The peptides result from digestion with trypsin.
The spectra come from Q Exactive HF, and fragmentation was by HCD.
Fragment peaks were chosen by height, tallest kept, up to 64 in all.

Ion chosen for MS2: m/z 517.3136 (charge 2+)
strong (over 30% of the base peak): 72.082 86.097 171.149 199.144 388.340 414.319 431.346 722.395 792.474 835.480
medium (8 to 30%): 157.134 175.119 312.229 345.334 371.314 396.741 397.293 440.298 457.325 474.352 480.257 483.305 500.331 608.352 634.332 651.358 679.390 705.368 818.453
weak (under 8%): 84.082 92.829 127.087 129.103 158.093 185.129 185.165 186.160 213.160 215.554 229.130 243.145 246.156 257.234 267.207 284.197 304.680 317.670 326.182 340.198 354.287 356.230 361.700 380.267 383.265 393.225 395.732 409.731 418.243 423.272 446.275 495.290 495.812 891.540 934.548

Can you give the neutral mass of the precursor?
(m/z − 1.00728) × 2 = 1032.613 Da.

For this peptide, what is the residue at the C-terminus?
Arginine (R)

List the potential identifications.
VVIAK(+43.01)SFAR
Estimated confidence: 90%
Close rivals: none

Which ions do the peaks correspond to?
* 72.082 = imm(V)
* 86.097 = imm(L/I)
* 157.134 = internal IA-CO
* 158.093 = y1-NH3
* 171.149 = a2
* 175.119 = y1
* 185.129 = internal IA
* 185.165 = internal VI-CO
* 199.144 = b2
* 213.160 = internal VI
* 229.130 = y2-NH3
* 243.145 = internal AK(+43.01)
* 246.156 = y2
* 284.197 = internal VIA
* 312.229 = b3
* 317.670 = y5-NH3^2
* 326.182 = y5^2
* 356.230 = internal IAK(+43.01)
* 361.700 = y6^2
* 383.265 = b4
* 393.225 = y3
* 409.731 = y7-NH3^2
* 418.243 = y7^2
* 480.257 = y4
* 634.332 = y5-NH3
* 651.358 = y5
* 705.368 = y6-NH3
* 722.395 = y6
* 818.453 = y7-NH3
* 835.480 = y7
* 934.548 = y8

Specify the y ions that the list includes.
y1, y2, y3, y4, y5, y6, y7 and y8.

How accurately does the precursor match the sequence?
The theoretical m/z is 517.3113, which gives an error of +4.5 ppm.